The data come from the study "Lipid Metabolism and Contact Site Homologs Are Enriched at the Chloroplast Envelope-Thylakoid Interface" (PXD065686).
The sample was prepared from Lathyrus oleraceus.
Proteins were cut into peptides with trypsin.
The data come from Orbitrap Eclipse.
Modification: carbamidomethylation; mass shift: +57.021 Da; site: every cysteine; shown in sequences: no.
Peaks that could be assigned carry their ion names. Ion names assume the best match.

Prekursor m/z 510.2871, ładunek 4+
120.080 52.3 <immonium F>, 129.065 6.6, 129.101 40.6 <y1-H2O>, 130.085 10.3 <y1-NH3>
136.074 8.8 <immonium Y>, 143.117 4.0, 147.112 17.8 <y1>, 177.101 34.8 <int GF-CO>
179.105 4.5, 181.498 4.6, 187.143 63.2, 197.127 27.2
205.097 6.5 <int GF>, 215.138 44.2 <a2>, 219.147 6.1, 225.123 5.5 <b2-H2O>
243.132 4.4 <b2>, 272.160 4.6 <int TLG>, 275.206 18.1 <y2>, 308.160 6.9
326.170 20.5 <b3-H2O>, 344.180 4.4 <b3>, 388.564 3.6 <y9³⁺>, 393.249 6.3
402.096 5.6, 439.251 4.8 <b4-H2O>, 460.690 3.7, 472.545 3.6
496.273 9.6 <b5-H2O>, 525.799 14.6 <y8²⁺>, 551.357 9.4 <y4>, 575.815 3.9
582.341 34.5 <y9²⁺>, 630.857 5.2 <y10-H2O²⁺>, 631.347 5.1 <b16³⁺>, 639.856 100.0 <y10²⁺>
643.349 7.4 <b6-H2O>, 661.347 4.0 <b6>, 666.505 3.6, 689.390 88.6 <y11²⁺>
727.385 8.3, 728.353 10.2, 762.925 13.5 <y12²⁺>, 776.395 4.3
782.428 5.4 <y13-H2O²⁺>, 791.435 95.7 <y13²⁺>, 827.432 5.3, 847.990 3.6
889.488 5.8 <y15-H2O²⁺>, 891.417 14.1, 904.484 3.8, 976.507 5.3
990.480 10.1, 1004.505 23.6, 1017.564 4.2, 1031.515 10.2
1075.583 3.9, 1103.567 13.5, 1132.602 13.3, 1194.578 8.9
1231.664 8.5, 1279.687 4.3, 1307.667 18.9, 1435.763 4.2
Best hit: EITLGFVDLLRDDYIKK, 99%
Mods: none; Formula: C94H152N22O28; Calculated monoisotopic mass: 2037.1146 Da; Error: +2.3 ppm; Matched intensity: 67%